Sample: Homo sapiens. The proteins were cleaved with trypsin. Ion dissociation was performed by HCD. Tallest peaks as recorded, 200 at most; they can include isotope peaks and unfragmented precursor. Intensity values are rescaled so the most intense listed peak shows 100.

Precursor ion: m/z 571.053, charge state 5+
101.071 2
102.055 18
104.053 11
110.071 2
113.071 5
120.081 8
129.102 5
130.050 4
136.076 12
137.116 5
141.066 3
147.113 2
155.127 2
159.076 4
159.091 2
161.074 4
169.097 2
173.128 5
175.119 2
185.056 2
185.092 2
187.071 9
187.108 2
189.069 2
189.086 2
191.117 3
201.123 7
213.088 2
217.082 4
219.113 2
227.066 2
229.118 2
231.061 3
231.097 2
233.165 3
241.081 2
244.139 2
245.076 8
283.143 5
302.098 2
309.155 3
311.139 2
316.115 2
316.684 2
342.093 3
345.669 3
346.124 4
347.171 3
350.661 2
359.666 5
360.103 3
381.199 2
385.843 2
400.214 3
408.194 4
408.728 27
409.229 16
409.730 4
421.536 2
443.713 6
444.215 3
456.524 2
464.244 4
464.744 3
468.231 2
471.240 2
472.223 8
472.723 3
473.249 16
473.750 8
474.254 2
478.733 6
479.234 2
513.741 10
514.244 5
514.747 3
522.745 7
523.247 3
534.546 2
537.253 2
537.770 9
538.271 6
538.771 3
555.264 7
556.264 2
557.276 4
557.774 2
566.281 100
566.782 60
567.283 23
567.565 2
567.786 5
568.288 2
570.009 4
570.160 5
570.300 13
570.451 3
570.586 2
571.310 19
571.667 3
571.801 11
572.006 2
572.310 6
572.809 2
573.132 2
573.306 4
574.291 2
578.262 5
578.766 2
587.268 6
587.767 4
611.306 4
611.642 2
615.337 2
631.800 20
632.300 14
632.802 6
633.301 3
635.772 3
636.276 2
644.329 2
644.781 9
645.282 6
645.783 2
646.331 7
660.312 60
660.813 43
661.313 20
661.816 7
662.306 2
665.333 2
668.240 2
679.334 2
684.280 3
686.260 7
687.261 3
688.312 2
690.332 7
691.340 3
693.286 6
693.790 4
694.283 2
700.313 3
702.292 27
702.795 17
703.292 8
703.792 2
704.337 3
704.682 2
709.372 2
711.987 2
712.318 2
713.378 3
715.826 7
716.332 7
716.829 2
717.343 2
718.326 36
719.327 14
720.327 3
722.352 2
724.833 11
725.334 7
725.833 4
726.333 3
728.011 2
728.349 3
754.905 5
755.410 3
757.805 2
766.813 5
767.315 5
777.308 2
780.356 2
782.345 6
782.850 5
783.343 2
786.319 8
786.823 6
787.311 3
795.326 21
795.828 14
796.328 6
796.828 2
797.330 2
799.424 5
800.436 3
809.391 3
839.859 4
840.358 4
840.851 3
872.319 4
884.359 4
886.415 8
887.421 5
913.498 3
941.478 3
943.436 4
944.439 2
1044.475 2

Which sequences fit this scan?
SRHSSYPAGTEDDEGMGEEPSPFRGR (confidence 0.99)

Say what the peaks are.
175.119 y1, 316.684 y5^2, 408.728 y7^2, 473.249 y8^2, 537.770 y9^2, 566.281 y10^2, 631.800 y11^2, 421.536 y11^3, 660.312 y12^2, 724.833 y13^2, 782.345 y14^2, 839.859 y15^2, 244.139 b2, 381.199 b3, 468.231 b4, 555.264 b5, 718.326 b6, 359.666 b6^2, 408.194 b7^2, 886.415 b8, 443.713 b8^2, 943.436 b9, 472.223 b9^2, 1044.475 b10, 522.745 b10^2, 587.268 b11^2, 644.781 b12^2, 702.292 b13^2, 766.813 b14^2, 795.326 b15^2, 615.337 y5-NH3, 799.424 y7-NH3, 400.214 y7-NH3^2, 464.244 y8-H2O^2, 557.276 y10-H2O^2, 715.826 y13-H2O^2, 537.253 b5-H2O, 700.313 b6-H2O, 350.661 b6-H2O^2, 513.741 b10-H2O^2, 578.262 b11-H2O^2, 635.772 b12-H2O^2, 693.286 b13-H2O^2, 757.805 b14-H2O^2, 786.319 b15-H2O^2, 690.332 a6, 141.066 GT-H2O internal, 159.076 GT internal, 161.074 GM-CO internal, 169.097 PA internal, 185.092 PS internal, 187.071 EG internal, 189.069 GM internal, 213.088 TE-H2O internal, 217.082 ED-CO internal, 227.066 ED-H2O internal, 231.061 DD internal, 231.097 TE internal, 245.076 ED internal, 302.098 DEG internal, 316.115 GEE internal, 342.093 EDD-H2O internal, 346.124 TED internal, 360.103 EDD internal, 102.055 immonium E, 104.053 immonium M, 110.071 immonium H, 120.081 immonium F, 136.076 immonium Y, 409.229 y7^2 M+1, 409.730 y7^2 M+2, 444.215 b8^2 M+1, 464.744 y8-H2O^2 M+1, 472.723 b9^2 M+1, 473.750 y8^2 M+1, 474.254 y8^2 M+2, 514.244 b10-H2O^2 M+1, 514.747 b10-H2O^2 M+2, 523.247 b10^2 M+1, 538.271 y9^2 M+1, 538.771 y9^2 M+2, 556.264 b5 M+1, 557.774 y10-H2O^2 M+1, 566.782 y10^2 M+1, 567.283 y10^2 M+2, 567.786 y10^2 M+3, 578.766 b11-H2O^2 M+1, 587.767 b11^2 M+1, 632.300 y11^2 M+1, 632.802 y11^2 M+2, 633.301 y11^2 M+3, 636.276 b12-H2O^2 M+1, 645.282 b12^2 M+1, 645.783 b12^2 M+2, 660.813 y12^2 M+1, 661.313 y12^2 M+2, 661.816 y12^2 M+3, 691.340 a6 M+1, 693.790 b13-H2O^2 M+1, 702.795 b13^2 M+1, 703.292 b13^2 M+2, 703.792 b13^2 M+3, 716.332 y13-H2O^2 M+1, 716.829 y13-H2O^2 M+2, 719.327 b6 M+1, 720.327 b6 M+2, 725.334 y13^2 M+1, 725.833 y13^2 M+2, 726.333 y13^2 M+3, 767.315 b14^2 M+1, 782.850 y14^2 M+1, 786.823 b15-H2O^2 M+1, 795.828 b15^2 M+1, 796.328 b15^2 M+2, 796.828 b15^2 M+3, 840.358 y15^2 M+1, 887.421 b8 M+1, 944.439 b9 M+1

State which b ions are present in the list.
b2, b3, b4, b5, b6, b7, b8, b9, b10, b11, b12, b13, b14 and b15.

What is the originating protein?
Bcl2-associated agonist of cell death (BAD, Q92934), residues 71 to 96.